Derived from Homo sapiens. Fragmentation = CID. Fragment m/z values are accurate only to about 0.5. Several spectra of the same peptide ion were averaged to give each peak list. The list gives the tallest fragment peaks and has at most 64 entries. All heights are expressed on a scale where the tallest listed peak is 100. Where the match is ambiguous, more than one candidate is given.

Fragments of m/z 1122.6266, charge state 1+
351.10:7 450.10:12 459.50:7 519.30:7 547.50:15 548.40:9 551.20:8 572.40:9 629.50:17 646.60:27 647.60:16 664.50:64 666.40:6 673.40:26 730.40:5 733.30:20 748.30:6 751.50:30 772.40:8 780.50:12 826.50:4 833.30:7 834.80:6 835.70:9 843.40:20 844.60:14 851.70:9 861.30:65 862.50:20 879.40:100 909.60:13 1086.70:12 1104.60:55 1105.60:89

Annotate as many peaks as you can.
* 572.40 = y5
* 673.40 = y6
* 772.40 = y7
* 909.60 = y8
* 450.10 = b4
* 664.50 = b6
* 751.50 = b7
* 879.40 = b8
* 733.30 = b7-H2O
* 861.30 = b8-H2O
* 1104.60 = precursor-H2O
* 1105.60 = precursor-NH3

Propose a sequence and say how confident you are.
VNHVTLSQPK
Confidence in the match: 99%
Other candidates: none in contention

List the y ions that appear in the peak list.
y5, y6, y7 and y8.

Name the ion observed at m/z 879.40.
The peak at m/z 879.40 is the ion b8, which here means the first 8 residues (VNHVTLSQ), charge 1+.